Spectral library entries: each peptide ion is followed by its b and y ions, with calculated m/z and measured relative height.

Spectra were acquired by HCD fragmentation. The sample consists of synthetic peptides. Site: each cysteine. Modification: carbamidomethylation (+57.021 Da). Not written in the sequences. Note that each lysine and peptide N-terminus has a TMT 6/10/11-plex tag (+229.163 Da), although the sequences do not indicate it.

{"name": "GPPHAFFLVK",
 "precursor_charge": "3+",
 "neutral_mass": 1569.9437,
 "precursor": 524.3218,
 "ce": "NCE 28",
 "Mz": [345.200, 309.682, 418.734, 492.269, 475.344, 376.276, 588.428, 735.497, 548.811, 882.565, 384.244, 618.356, 953.602, 598.345, 287.192, 481.297, 689.393, 368.252],
 "height": [100, 73, 65, 52, 46, 30, 30, 22, 20, 13, 7, 7, 5, 4, 3, 3, 2, 1],
 "annotation": ["b5^2+", "b4^2+", "b6^2+", "b7^2+", "y2", "y1", "y3", "y4", "b8^2+", "y5", "b2", "b4", "y6", "b9^2+", "b1", "b3", "b5", "y4^2+"]}

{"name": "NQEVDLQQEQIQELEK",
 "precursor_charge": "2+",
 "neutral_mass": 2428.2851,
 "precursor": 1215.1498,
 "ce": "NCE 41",
 "Mz": [815.410, 601.314, 376.276, 344.213, 472.272, 618.402, 700.383, 505.318, 875.504, 928.494, 1056.552, 747.445, 988.588, 1184.611, 1313.653, 1441.712],
 "height": [100, 68, 47, 41, 31, 26, 25, 23, 21, 21, 20, 16, 9, 7, 6, 4],
 "annotation": ["b5", "b3", "y1", "b1", "b2", "y3", "b4", "y2", "y5", "b6", "b7", "y4", "y6", "b8", "b9", "b10"]}

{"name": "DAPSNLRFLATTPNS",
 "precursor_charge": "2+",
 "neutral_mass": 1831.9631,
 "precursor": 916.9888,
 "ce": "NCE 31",
 "Mz": [317.146, 345.197, 416.234, 758.920, 864.468, 418.193, 708.396, 622.353, 657.872, 807.446, 1417.743, 1488.781],
 "height": [100, 91, 55, 55, 36, 18, 18, 9, 9, 9, 9, 9],
 "annotation": ["y3", "b1", "b2", "b12^2+", "b14^2+", "y4", "b11^2+", "b9^2+", "b10^2+", "b13^2+", "y13", "y14"]}

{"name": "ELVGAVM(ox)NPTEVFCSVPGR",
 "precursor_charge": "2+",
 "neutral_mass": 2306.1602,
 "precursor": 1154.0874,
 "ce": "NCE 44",
 "Mz": [359.213, 472.297, 628.387, 699.424, 329.193, 571.365, 175.119, 798.492, 515.294, 921.461, 1050.504, 1248.604, 428.262, 822.393, 675.324, 1362.647, 232.140, 945.528, 1059.571, 1151.551],
 "height": [100, 54, 37, 33, 27, 25, 16, 14, 7, 7, 7, 7, 6, 5, 4, 3, 1, 1, 1, 1],
 "annotation": ["b1", "b2", "b4", "b5", "y3", "b3", "y1", "b6", "y5", "y8", "y9", "y11", "y4", "y7", "y6", "y12", "y2", "b7", "b8", "y10"]}